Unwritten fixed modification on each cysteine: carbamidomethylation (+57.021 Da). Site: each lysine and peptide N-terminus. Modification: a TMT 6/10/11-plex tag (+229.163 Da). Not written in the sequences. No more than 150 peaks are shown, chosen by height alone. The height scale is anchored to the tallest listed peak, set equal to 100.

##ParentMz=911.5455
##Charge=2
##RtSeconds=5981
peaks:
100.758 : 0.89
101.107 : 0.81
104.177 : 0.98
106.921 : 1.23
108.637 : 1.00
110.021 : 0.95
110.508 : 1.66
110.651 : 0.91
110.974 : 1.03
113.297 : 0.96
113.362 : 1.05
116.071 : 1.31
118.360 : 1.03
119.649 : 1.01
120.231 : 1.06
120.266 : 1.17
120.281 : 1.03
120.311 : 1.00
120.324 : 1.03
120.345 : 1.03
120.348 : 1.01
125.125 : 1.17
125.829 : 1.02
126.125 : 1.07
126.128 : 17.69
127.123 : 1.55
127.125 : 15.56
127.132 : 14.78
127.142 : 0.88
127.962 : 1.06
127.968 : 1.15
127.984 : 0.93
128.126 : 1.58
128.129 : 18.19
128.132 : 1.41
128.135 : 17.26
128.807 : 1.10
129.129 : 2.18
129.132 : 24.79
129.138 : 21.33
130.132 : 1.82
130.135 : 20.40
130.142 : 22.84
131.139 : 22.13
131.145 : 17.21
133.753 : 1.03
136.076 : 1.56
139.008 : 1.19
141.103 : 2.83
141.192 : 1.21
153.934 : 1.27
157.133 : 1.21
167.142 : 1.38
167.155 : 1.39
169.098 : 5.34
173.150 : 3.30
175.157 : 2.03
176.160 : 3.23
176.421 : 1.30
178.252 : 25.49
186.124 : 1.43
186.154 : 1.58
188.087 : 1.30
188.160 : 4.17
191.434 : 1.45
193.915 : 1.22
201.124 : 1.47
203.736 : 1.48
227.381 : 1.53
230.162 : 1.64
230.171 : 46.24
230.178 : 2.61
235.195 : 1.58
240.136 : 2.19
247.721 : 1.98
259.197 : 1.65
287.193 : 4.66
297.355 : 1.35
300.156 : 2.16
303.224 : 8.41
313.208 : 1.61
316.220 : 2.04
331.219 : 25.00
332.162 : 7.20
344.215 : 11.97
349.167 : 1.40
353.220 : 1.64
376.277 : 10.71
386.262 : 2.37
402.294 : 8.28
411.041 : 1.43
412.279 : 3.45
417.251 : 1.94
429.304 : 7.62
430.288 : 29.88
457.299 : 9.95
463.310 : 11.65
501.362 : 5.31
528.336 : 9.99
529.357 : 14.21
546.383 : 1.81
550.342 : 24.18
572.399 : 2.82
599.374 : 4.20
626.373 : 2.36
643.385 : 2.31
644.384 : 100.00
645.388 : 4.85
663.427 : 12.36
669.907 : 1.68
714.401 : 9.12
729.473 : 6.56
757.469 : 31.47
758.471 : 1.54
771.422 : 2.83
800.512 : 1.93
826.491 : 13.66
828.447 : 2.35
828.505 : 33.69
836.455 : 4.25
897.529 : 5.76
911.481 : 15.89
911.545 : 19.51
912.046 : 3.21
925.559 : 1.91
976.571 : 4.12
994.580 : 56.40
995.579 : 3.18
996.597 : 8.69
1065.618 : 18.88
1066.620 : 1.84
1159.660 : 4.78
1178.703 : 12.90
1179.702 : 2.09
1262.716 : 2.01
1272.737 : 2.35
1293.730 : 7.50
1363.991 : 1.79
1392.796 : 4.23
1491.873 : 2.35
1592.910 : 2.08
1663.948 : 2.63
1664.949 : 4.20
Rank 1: TVVDIAPAYLSSK (confidence 99%)
Elemental formula: C78[13C]8H142N16[15N]2O24
Explained intensity: 79%
From protein: Meso-diaminopimelate D-dehydrogenase (Dhaf_0187, B8FZH2)
Position in protein: 307-319
Organism: Desulfitobacterium hafniense
Residues the ladder does not order: none
Matched peaks: y1 376.277, y2 463.310, y3 550.342, y4 663.427, y5 826.491, y6 897.529, y7 994.580, y8 1065.618, y9 1178.703, y10 1293.730, y11 1392.796, y12 1491.873, b1 331.219, b2 430.288, b3 529.357, b4 644.384, b5 757.469, b6 828.505, b7 925.559, b8 996.597, b9 1159.660, b10 1272.737, y7-H2O 976.571, b2-H2O 412.279, b4-H2O 626.373, a1 303.224, a2 402.294, a3 501.362, a5 729.473, a6 800.512, prec²⁺ 911.545, internal AP-CO 141.103, internal AP 169.098, internal LS 201.124, internal APA 240.136, internal DIA 300.156, internal PAY 332.162, internal IAPA 353.220, immonium Y 136.076, intact tag 230.171, reporter ion 126.125, reporter ion 126.128, reporter ion 127.123, reporter ion 127.125, reporter ion 127.132, reporter ion 128.126, reporter ion 128.129, reporter ion 128.132, reporter ion 128.135, reporter ion 129.129, reporter ion 129.132, reporter ion 129.138, reporter ion 130.132, reporter ion 130.135, reporter ion 130.142, reporter ion 131.139, reporter ion 131.145, b4 13C 645.388, b5 13C 758.471, prec²⁺ 13C 912.046, y7 13C 995.579, y8 13C 1066.620, y9 13C 1179.702

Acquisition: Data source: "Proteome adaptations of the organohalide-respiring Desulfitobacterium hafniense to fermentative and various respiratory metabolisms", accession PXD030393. Derived from Desulfitobacterium hafniense DCB-2. Desulfitobacterium hafniense strain DCB-2 was grown in six conditions (pyruvate fermentation and five respiratory combinations of electron donors: pyruvate, lactate, H2; and acceptors: fumarate, the organohalide 3-chloro-4-hydroxyphenylacetate) to identify proteins linked to each energy metabolism. Triplicate cultures (18 samples) were split over two TMT10plex sets with a pooled bridge channel, each set fractionated into 12 OFF-Gel fractions. Experimental condition: strain: DCB-2; material: cells; extract: OFF-Gel peptide fraction; fraction: 04. Digestion of the proteins employed trypsin. The peptide ions were fragmented by HCD; the mass spectrometer was Orbitrap Fusion Lumos.